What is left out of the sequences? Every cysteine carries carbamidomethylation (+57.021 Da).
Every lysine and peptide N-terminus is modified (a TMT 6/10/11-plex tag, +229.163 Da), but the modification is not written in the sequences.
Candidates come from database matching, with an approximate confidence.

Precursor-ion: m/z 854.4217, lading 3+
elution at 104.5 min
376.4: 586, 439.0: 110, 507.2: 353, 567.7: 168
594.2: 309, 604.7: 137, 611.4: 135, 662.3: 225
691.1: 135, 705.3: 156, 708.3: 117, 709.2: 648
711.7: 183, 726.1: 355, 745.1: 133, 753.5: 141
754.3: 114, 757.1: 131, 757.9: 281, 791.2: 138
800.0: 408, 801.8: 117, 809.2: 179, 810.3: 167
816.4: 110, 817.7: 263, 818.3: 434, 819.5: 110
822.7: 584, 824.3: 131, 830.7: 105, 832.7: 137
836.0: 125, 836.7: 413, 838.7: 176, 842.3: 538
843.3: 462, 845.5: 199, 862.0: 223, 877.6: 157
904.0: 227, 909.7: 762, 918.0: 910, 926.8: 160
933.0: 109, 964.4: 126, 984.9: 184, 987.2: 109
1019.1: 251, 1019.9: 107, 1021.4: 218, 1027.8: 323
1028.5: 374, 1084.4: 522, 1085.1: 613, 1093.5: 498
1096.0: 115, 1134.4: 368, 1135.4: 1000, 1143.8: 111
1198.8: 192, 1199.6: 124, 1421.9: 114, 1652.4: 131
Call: GDM(+15.99)ISQSGLSNSTESLDSMK 0.99
Chemical formula: C98[13C]8H179N25[15N]2O41S2 | Calculated mass: 2560.2402 Da | Error: +1.2 ppm | Matched intensity: 44% | Backbone bonds with an ion: 12 of 19 | From protein: Disks large-associated protein 1 (Dlgap1, Q9D415) | Residues: 594-613 | Organism: Mus musculus | Neutral mass: 2560.243 Da | Residues the ladder does not order: G1-I4, S5-S7, N11-S12, T13-E14
Identified fragments: 376.4 = y1, 507.2 = y2, 594.2 = y3, 709.2 = y4, 822.7 = y5, 909.7 = y6, 662.3 = b4, 964.4 = b7, 1021.4 = b8, 1134.4 = b9, 611.4 = b10++, 711.7 = b12++, 926.8 = b16++, 984.9 = b17++, 1027.8 = b18++, 1093.5 = b19++, 705.3 = y11-H2O++, 753.5 = b13-H2O++, 918.0 = b16-H2O++, 1019.1 = b18-H2O++, 1084.4 = b19-H2O++

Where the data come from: Species in the dataset: Homo sapiens and Mus musculus. Conditions of this sample: material: hippocampus; tmt channels: Ubqln2 knockout and wild type littermates mixed; method: TMT10-plex SPS-MS3, Orbitrap Fusion; fraction: 3. Proteolysis: trypsin. Precursors were fragmented using CID. Fragments were measured at unit resolution, so match them within 0.5 m/z.